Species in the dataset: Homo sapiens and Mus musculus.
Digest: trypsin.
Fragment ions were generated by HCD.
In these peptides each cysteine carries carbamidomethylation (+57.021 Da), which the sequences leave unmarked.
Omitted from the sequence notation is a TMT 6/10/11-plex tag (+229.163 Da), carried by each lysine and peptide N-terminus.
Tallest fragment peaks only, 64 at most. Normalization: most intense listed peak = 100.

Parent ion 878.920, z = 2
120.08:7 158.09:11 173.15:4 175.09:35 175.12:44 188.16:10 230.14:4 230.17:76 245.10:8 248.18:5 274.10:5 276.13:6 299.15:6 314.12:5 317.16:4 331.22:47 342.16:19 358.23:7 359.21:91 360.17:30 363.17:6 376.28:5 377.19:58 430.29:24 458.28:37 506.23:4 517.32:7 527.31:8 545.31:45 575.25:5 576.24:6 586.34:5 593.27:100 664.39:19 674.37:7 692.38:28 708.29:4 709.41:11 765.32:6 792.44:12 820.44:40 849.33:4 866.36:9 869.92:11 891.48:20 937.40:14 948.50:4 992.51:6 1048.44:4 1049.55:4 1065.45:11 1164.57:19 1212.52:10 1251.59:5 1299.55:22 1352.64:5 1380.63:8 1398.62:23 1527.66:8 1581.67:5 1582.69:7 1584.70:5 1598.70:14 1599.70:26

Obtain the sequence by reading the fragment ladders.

The precursor's neutral mass is 1755.825 Da, given m/z 878.920 and charge 2+.

y ladder as read from the C-terminus, with water plus a proton (19.018) as the base:
y1 175.12: +156.10 = R
y(n) 377.19: +202.07 = possibly A + M, or D + S
y(n) 506.23: +129.04 = E
y(n) 593.27: +87.04 = S
y(n) 708.29: +115.02 = D
y(n) 765.32: +57.03 = G
y(n) 866.36: +101.04 = T
y(n) 937.40: +71.04 = A
y(n) 1065.45: +128.05 = Q
y(n) 1212.52: +147.07 = F
y(n) 1299.55: +87.03 = S
y(n) 1398.62: +99.07 = V
Spacing between the final y ion and MH+: 358.21 = E with the terminal +229.16

b-ion ladder, read starting at the N-terminus, from a single proton (1.007):
b1 359.21: +358.20 = E with the terminal +229.16
b2 458.28: +99.07 = V
b3 545.31: +87.03 = S
b4 692.38: +147.07 = F
b5 820.44: +128.06 = Q
b6 891.48: +71.04 = A
b7 992.51: +101.03 = T
b9 1164.57: +172.06 = possibly D + G
b10 1251.59: +87.02 = S
b11 1380.63: +129.04 = E
Between the last b ion and the whole peptide (MH+ - H2O): 358.19 = an unresolved gap

What the steps support is EVSFQATGDSE[202.07 Da]R; they leave the rest open.

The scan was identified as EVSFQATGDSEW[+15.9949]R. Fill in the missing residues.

202.07 Da is W[+15.9949], whose residues add up to 202.074.
The peptide's calculated mass is 1755.827 Da.

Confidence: 90%
Annotation:
y4: 593.27
b1: 359.21
cleaved tag: 230.17
y2: 377.19
a1: 331.22
b3: 545.31
y1: 175.12
b5: 820.44
b2: 458.28
y2-NH3: 360.17
b4: 692.38
a2: 430.29
y12: 1398.62
y11: 1299.55
b6: 891.48
b9: 1164.57
a4: 664.39
y8: 937.40
a5: 792.44
y1-NH3: 158.09
prec-H2O(2+): 869.92
y9: 1065.45
y10: 1212.52
y7: 866.36
b3-H2O: 527.31
b11: 1380.63
b4-H2O: 674.37
F immonium: 120.08
a3: 517.32
internal FQ: 276.13
y6: 765.32
b7: 992.51
y4-NH3: 576.24
internal SFQ: 363.17
internal TGD: 274.10
b10: 1251.59
y4-H2O: 575.25
y7-NH3: 849.33
y9-NH3: 1048.44
b8: 1049.55
y5: 708.29
y3: 506.23